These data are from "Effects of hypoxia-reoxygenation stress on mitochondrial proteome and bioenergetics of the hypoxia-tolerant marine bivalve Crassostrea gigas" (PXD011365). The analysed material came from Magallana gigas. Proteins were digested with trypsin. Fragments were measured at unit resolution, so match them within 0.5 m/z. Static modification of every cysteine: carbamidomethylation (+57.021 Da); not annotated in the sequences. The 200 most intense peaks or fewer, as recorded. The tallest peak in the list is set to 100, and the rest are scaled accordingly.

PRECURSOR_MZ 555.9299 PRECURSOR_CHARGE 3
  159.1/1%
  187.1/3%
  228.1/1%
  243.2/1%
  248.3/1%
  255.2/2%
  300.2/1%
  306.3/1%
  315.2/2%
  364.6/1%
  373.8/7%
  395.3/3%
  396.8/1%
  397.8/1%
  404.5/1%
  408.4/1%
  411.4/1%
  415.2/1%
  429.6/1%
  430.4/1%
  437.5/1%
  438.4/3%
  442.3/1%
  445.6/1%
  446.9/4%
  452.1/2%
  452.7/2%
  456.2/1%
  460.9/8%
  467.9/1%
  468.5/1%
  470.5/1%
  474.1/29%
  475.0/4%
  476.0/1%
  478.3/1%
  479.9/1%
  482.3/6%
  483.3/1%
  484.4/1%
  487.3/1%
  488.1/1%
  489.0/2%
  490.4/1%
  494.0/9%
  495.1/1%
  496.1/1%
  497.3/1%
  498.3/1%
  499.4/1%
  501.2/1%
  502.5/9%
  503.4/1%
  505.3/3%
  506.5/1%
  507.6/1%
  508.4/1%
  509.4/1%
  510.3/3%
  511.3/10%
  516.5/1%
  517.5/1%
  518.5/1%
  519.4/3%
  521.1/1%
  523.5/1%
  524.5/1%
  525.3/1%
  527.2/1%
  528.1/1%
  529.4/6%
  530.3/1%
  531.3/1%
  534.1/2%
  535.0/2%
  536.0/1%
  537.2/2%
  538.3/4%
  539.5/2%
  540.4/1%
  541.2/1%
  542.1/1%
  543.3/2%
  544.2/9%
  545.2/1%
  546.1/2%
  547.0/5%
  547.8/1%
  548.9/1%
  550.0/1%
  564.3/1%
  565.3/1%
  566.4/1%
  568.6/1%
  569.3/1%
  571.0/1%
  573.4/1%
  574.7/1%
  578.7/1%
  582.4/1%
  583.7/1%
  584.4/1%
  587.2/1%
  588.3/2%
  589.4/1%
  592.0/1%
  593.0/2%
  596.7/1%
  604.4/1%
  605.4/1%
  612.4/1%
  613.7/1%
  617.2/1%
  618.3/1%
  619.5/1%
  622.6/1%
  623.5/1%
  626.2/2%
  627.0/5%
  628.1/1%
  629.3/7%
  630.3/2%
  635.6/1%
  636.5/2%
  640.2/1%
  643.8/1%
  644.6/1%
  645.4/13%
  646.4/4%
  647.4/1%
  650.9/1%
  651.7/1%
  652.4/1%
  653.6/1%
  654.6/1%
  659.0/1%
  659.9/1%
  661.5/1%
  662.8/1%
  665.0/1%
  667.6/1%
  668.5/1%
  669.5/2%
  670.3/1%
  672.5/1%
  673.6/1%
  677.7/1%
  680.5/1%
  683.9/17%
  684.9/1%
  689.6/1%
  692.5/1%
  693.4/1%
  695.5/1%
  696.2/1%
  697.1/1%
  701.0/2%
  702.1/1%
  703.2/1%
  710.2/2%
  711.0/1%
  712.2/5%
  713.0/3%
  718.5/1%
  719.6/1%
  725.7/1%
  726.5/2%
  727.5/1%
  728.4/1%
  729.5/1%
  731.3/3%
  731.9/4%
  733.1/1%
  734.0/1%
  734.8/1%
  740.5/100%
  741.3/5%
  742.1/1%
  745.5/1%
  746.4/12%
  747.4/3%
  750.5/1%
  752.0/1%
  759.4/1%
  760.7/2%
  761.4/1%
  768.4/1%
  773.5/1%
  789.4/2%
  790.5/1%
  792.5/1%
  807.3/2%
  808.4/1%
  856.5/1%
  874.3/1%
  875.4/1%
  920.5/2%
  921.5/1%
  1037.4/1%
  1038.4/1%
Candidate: SVLDDDKTYFSGYR (secure)
Modifications: none
Elemental formula: C74H108N18O26
Theoretical neutral mass: 1664.7682 Da
Precursor error: -0.2 ppm
Share of listed intensity explained: 42%
Bonds covered: 7 of 13
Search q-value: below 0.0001
Observed mass: 1664.768 Da
Residues whose order the peaks leave open: S1-V2, K7-Y9, G12-Y13
Ions assigned: 187.1 = b2, 395.3 = y3, 482.3 = y4, 483.3 = y4 iso1, 494.0 = y12(3+), 502.5 = y8-H2O(2+), 511.3 = y8(2+), 519.4 = b9(2+), 593.0 = b10(2+), 629.3 = y5, 630.3 = y5 iso1, 636.5 = b11(2+), 645.4 = b6, 646.4 = b6 iso1, 683.9 = y11(2+), 740.5 = y12(2+), 746.4 = b13(2+)